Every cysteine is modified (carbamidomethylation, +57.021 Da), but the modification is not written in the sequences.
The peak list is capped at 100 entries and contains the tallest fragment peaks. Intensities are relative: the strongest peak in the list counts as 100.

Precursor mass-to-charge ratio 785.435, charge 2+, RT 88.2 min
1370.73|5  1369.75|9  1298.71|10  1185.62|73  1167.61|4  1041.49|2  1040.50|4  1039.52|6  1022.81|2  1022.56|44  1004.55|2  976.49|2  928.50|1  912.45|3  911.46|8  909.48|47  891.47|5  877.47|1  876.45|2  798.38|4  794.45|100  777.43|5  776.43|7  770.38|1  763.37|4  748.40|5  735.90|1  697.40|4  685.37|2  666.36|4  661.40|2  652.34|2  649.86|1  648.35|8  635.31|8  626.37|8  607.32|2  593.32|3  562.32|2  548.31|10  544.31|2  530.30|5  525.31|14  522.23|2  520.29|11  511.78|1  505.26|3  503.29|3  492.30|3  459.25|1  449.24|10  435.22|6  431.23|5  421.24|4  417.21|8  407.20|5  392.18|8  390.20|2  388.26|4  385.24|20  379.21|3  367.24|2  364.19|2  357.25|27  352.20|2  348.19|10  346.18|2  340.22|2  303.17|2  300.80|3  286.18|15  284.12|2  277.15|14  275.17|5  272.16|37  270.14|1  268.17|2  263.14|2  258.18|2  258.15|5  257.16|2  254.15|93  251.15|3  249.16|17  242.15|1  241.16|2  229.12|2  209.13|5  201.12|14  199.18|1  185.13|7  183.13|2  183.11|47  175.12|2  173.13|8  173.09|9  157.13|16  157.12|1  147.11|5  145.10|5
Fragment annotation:
145.10: internal TA-CO
147.11: y1
157.13: internal AI-CO
173.09: internal TA
173.13: a2
183.11: b2-H2O
185.13: internal AI
201.12: b2
229.12: internal ID
242.15: internal LQ
249.16: internal IY-CO
251.15: internal HL
254.15: b3-H2O
257.16: y2-H2O
258.15: y2-NH3
270.14: internal PAT
272.16: b3
275.17: y2
277.15: internal IY
284.12: internal DPA
286.18: internal TAI
348.19: internal AIY
352.20: internal THL
357.25: a4
367.24: b4-H2O
379.21: internal HLQ
385.24: b4
388.26: y3
392.18: internal YID
407.20: internal PATH
449.24: internal TAIY
505.26: internal IYID
511.78: y9^2+
525.31: y4
530.30: b5-H2O
548.31: b5
593.32: y10^2+
626.37: y5
648.35: b12^2+
649.86: y11^2+
661.40: b6
685.37: y12^2+
697.40: y6
735.90: y13^2+
776.43: prec-H2O^2+
777.43: y7-NH3
794.45: y7
891.47: y8-H2O
909.48: y8
1004.55: y9-H2O
1022.56: y9
1167.61: y10-H2O
1185.62: y10
1298.71: y11
1369.75: y12
Sequences that fit:
- VTAIYIDPATHLQK | secure, 99%
Molecular formula: C72H116N18O21
Calculated mass: 1568.8562 Da
Intensity explained: 84%
Cleavages seen: 13 of 13
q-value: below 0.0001
Observed mass: 1568.855 Da
Order taken from the database: none

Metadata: The specimen is from Rattus norvegicus. The sample: strain: Sprague-Dawley; material: liver; treatment: none (standard diet alone); dose: 0 mg/kg body weight; medium: standard diet; time: 12 weeks. The peptides come from proteins digested with trypsin. For these measurements the instrument was Q Exactive and fragmentation was done by HCD.